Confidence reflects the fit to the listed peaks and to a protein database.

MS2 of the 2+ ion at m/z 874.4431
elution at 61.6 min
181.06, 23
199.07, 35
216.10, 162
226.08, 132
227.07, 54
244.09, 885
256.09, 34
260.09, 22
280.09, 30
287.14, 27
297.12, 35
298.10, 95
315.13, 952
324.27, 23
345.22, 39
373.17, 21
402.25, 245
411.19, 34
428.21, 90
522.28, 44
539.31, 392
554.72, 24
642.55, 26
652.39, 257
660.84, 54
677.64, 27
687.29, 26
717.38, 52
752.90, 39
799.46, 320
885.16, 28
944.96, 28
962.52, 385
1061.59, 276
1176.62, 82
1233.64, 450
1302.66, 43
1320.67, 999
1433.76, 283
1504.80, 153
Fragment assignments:
* 345.22 = y3 +GLR
* 402.25 = y4 +G
* 539.31 = y5 +H
* 652.39 = y6 +I
* 799.46 = y7 +F
* 962.52 = y8 +Y
* 1061.59 = y9 +V
* 1176.62 = y10 +D
* 1233.64 = y11 +G
* 1320.67 = y12 +S
* 660.84 = y12²⁺
* 1433.76 = y13 +L
* 717.38 = y13²⁺
* 1504.80 = y14 +A
* 752.90 = y14²⁺
* 244.09 = b2 +NE
* 315.13 = b3 +A
* 428.21 = b4 +L
* 687.29 = b7 +SGD
* 522.28 = y5-NH3
* 1302.66 = y12-H2O
* 226.08 = b2-H2O
* 227.07 = b2-NH3
* 297.12 = b3-H2O
* 298.10 = b3-NH3
* 411.19 = b4-NH3
* 216.10 = a2
* 287.14 = a3
* 260.09 = internal-SGD
* 373.17 = internal-LSGD
First choice: NEALSGDVYFIHGGLR
Conf.: very high
Modified residues: none | Elemental formula: C78H118N22O24 | Error: +1.6 ppm | Explained intensity: 96% | Bond coverage: 12 of 15 | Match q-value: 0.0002 | Source protein: Ketoreductase domain-containing protein (THSYN_19515, A0A2K8UBJ6) | Position in protein: 244-259 | Order taken from the database: N1-E2, G14-R16

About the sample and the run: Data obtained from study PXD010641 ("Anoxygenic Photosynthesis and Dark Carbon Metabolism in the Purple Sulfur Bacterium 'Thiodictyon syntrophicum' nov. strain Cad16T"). Source species: Candidatus Thiodictyon syntrophicum str. Cad16. Recorded for this sample: strain: Cad16T; genome: GCA_002813775.1; material: cells from in situ dialysis bag culture; medium: autotrophic Pfennig's medium II; setting: Lake Cadagno chemocline, in situ. The digestion used trypsin. Data were collected with HCD fragmentation on Q Exactive.